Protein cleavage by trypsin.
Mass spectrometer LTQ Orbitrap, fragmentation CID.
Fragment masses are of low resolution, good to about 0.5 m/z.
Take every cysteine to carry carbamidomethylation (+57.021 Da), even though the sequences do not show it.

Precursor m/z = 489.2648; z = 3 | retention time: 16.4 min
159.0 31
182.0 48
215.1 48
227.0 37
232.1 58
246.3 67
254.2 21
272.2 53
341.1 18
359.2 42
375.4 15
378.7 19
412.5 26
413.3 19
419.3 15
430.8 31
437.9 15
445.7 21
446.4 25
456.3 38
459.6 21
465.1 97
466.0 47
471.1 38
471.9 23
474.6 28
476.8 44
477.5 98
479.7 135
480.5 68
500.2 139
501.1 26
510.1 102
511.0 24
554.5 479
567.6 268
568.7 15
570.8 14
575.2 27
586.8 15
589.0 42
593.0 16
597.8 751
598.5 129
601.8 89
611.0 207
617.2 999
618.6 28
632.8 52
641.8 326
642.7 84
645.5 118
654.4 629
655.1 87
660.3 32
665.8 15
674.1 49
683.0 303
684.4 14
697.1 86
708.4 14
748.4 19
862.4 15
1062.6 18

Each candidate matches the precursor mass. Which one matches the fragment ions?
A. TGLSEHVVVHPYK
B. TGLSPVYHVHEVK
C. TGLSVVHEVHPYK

Choice B, TGLSPVYHVHEVK. How many b and y ions does each candidate match? 9 for A, 14 for B and 9 for C.

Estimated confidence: 99%
Matched peaks: y10++ = 597.8, y11++ = 654.4, y9++ = 554.5, y12++ = 683.0, b11++ = 611.0, y11-H2O++ = 645.5, b9++ = 477.5, b11-H2O++ = 601.8, y2+ = 246.3, b3+ = 272.2, b4+ = 359.2, b12++ = 660.3, b2+ = 159.0, b3-H2O+ = 254.2, y6+ = 748.4